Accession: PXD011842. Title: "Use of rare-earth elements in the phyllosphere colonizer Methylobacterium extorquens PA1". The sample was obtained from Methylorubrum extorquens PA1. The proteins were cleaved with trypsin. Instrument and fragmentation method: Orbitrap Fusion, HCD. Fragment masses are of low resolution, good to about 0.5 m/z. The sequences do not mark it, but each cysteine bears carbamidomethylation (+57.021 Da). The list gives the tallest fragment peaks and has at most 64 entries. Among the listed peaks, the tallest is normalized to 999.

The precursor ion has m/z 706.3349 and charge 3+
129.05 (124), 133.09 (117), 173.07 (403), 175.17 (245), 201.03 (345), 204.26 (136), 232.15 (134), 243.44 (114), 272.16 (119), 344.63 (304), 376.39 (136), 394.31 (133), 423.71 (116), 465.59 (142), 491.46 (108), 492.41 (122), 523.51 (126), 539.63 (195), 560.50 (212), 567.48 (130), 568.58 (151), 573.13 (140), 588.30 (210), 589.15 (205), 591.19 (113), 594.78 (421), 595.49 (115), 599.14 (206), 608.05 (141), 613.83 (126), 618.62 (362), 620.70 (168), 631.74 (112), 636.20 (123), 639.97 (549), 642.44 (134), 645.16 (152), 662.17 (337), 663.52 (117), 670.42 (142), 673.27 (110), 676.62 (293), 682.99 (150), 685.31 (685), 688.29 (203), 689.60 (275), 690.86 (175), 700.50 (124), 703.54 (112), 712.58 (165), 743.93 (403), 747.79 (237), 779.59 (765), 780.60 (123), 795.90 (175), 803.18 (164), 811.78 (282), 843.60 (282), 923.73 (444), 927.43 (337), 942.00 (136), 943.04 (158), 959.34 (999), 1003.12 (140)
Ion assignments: a(2) 173.07 | y(1) 175.17 | b(2) 201.03 | b(3) 272.16 | b(5) 560.50 | y(17)(3+) 639.97 | y(12)(2+) 670.42 | y(18)(3+) 682.99 | precursor-H2O(3+) 700.50 | y(13)(2+) 743.93 | y(14)(2+) 779.59 | y(15)(2+) 843.60 | y(16)(2+) 923.73 | y(17)(2+) 959.34
Shortlist:
  AEACQAM[+15.9949]GSDRLHGEILSR (prob. 0.90)
Chemical formula: C84H141N29O31S2
Error: +1.8 ppm
Intensity explained: 36%
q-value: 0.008
Protein: Formate dehydrogenase subunit gamma (fdh2C, Q84FW3)
Protein's organism: Methylorubrum extorquens
Order taken from the database: G8-S18